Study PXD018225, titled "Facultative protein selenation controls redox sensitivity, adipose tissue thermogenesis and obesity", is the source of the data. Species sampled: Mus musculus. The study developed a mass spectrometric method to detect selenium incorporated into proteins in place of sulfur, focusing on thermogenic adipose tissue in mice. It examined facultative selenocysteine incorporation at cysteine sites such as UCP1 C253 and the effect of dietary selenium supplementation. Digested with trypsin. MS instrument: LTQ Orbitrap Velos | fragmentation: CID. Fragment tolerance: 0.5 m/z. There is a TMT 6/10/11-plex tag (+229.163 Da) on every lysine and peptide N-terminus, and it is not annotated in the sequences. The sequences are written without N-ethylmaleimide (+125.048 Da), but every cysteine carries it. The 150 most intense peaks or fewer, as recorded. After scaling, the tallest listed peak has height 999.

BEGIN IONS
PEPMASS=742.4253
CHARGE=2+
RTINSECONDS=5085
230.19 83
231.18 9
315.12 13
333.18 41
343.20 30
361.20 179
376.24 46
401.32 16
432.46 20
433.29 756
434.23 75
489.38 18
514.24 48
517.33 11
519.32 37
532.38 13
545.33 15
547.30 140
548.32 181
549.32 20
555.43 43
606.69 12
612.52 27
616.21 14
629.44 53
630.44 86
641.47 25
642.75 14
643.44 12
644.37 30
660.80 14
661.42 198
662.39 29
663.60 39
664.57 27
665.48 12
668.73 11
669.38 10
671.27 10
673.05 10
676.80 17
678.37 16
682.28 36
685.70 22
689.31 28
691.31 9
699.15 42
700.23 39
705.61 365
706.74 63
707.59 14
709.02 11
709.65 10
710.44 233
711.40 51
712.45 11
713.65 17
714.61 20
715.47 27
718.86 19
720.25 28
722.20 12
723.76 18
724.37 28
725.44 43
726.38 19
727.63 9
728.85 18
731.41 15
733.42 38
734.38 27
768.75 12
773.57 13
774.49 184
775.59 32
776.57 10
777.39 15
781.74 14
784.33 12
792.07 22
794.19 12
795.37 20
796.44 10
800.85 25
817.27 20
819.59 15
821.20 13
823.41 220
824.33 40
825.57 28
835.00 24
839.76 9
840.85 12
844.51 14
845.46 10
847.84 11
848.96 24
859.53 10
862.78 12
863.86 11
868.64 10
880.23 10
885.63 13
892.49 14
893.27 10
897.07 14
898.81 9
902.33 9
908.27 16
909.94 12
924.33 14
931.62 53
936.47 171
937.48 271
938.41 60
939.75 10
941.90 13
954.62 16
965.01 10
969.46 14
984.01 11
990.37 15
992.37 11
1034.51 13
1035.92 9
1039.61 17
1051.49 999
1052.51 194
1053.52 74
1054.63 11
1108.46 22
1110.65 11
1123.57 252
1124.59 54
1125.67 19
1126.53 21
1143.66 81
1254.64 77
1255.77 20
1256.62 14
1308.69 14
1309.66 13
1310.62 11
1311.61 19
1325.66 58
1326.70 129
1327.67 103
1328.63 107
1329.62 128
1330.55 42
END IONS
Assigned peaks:
376.24,y1 +K
433.29,y2 +G
548.32,y3 +D
661.42,y4 +L
774.49,y5 +L
937.48,y6 +Y
1123.57,y7 +W
361.20,b1 +M
547.30,b2 +W
710.44,b3 +Y
823.41,b4 +L
936.47,b5 +L
1051.49,b6 +D
1108.46,b7 +G
644.37,y4-NH3
333.18,a1
519.32,a2
682.28,a3
733.42,p-H2O²⁺
434.23,y2 isotope
549.32,y3 isotope
662.39,y4 isotope
711.40,b3 isotope
775.59,y5 isotope
824.33,b4 isotope
938.41,y6 isotope
1052.51,b6 isotope
1124.59,y7 isotope
Putative peptide: MWYLLDGK (confidence 99%)
Modifications: only the fixed ones
Calculated mass: 1482.8311 Da
Error: +3.4 ppm
Protein match: Large ribosomal subunit protein uL13m (Mrpl13, Q9D1P0)
Position in protein: 17-24
Protein's organism: Mus musculus
Measured neutral mass: 1482.836 Da